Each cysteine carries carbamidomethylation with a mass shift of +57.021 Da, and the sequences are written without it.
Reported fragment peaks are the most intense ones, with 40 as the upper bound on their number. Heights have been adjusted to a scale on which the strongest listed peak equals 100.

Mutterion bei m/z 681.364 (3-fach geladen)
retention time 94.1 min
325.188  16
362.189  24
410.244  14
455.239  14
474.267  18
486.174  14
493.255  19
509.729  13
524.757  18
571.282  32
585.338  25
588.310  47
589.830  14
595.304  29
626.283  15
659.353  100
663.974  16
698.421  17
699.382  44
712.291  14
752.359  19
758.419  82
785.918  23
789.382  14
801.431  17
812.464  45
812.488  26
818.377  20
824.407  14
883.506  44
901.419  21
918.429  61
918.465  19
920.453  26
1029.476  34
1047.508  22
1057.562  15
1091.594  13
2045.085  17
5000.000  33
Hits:
1. NPIFINLALQCVANIGER (prob. 99%)
Mods: only the fixed ones; Molecular formula: C90H148N26O26S; Theoretical neutral mass: 2041.0779 Da; Bonds covered: 10 of 17; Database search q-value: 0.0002; Neutral mass: 2041.070 Da; Stretches of unproven order: N1-I3, L9-C11, I15-R18
Peak identities: 474.267 (y4), 588.310 (y5), 659.353 (y6), 758.419 (y7), 785.918 (y14^2), 325.188 (b3), 585.338 (b5), 699.382 (b6), 812.464 (b7), 883.506 (b8), 571.282 (y5-17), 901.419 (y8-17), 1029.476 (y9-17), 698.421 (internal PIFINL)

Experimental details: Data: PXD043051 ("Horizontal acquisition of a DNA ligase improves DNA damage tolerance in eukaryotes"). The sample was prepared from Adineta vaga. The protein sample was treated with trypsin for digestion. The mass spectrometer was timsTOF Pro.